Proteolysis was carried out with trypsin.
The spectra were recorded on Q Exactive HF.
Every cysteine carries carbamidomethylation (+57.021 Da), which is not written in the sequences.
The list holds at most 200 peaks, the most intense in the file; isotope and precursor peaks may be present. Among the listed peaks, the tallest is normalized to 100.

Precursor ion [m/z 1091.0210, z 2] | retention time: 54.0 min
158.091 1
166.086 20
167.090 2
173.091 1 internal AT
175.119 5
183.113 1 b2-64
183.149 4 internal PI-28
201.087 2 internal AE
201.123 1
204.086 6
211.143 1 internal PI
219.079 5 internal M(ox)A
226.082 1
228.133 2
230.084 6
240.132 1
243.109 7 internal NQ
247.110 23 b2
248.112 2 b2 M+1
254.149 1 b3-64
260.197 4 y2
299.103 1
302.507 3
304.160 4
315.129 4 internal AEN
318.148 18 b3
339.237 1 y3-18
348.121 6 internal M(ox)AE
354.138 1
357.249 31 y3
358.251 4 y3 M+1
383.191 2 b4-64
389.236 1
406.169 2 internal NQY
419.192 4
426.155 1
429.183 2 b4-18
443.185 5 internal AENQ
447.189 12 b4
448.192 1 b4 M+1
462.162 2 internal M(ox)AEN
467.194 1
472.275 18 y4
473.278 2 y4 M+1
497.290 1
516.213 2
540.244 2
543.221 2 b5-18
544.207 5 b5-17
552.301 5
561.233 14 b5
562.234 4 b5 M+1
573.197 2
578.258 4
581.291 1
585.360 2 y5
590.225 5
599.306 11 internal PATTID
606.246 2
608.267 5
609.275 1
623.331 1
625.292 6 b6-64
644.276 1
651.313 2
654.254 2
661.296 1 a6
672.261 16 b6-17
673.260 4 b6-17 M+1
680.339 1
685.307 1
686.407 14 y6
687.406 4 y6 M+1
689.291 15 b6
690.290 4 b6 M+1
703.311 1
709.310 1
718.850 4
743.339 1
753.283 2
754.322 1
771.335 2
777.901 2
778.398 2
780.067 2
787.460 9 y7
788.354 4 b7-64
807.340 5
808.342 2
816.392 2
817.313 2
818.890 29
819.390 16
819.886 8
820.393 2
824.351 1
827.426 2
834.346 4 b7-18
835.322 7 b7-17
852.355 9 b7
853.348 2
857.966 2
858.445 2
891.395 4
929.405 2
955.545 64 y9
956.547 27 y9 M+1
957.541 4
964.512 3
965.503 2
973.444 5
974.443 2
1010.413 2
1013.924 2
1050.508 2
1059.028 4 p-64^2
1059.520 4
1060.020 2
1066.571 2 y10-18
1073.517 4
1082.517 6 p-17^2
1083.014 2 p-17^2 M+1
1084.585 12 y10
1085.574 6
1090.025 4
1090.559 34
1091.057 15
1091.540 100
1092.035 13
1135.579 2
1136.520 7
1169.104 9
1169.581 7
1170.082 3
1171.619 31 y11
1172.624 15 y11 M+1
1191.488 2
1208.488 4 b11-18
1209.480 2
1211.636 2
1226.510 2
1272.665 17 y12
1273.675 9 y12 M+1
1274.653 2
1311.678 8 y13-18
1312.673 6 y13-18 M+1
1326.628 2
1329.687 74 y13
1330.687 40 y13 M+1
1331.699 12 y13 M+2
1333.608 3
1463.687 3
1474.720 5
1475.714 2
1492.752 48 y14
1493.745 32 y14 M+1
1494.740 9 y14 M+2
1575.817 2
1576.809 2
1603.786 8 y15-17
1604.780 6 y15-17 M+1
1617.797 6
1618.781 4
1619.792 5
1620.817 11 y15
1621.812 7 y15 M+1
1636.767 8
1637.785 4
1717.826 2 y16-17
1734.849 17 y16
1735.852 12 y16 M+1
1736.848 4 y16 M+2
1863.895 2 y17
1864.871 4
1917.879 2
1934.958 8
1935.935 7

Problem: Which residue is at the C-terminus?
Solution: Lysine, K.

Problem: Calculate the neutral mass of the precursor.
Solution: 2180.027 Da, calculated as (m/z − 1.00728) × 2.

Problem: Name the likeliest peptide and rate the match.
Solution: VM(ox)AENQYGTSEPATTIDPIK
Match probability: 99%

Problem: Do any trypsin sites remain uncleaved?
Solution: The peptide contains none.

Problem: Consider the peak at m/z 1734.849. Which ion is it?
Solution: The ion y16 gives the peak at m/z 1734.849; it corresponds to the last 16 residues (NQYGTSEPATTIDPIK), charge 1+.

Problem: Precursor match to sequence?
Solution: The mass error is -1.5 ppm, as the calculated m/z is 1091.0226.